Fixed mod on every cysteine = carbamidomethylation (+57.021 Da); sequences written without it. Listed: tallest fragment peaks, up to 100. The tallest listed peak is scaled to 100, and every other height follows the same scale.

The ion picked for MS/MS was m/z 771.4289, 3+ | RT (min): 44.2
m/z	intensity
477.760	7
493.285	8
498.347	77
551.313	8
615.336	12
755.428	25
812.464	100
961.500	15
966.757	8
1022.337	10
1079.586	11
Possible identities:
  EILSNAQVVFATNIGAADPLIR, 60%
Ions assigned:
- y8, 812.464
- y4, 498.347
- y7, 755.428

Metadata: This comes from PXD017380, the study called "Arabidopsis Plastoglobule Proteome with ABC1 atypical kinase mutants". The sample originates from Arabidopsis thaliana. Recorded for this sample: strain: Col-0; time: 2.5 weeks growth; medium: soil, 16 hour photoperiod. Peptides were generated by digestion with trypsin. The spectra were recorded on Q Exactive.